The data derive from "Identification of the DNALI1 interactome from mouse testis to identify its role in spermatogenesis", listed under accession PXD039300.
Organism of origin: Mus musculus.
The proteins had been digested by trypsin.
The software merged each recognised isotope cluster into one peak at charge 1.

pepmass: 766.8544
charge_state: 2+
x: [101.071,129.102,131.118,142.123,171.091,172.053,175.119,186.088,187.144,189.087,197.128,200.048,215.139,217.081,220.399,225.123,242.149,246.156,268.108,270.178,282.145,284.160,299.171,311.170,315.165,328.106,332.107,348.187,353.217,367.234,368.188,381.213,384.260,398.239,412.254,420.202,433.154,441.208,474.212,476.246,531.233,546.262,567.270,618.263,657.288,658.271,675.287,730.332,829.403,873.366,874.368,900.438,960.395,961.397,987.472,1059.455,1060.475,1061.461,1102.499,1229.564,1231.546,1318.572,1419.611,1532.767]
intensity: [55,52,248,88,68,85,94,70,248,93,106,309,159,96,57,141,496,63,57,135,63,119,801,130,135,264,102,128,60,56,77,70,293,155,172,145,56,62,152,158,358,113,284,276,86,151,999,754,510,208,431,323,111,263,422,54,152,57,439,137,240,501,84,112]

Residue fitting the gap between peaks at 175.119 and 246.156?
The peaks are 71.037 apart, matching alanine (A) with residue mass 71.037.

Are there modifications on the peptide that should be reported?
Yes, as follows: propionamide on C11.

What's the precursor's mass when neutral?
Applying (m/z − 1.00728) × 2 yields 1531.694 Da.

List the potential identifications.
LTSEDSAVYFC[Propionamide]AR (probable, 90%)

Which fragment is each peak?
y1 +R at 175.119, y2 +A at 246.156, y3 +C[Propionamide] at 420.202, y4 +F at 567.270, y5 +Y at 730.332, y6 +V at 829.403, y7 +A at 900.438, y8 +S at 987.472, y9 +D at 1102.499, y10 +E at 1231.546, y11 +S at 1318.572, y12 +T at 1419.611, b2 +LT at 215.139, b2-H2O at 197.128, b3-H2O at 284.160, a2 at 187.144, int(SED) at 332.107, int(TSED) at 433.154

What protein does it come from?
Immunoglobulin heavy variable 1-84 (Ighv1-84, P06327), residues 105 to 117 (other genes whose proteins hold it: 70).

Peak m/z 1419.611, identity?
Ion y12 is the peak at m/z 1419.611: the last 12 residues (TSEDSAVYFCAR), charge 1+.

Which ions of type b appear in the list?
b2.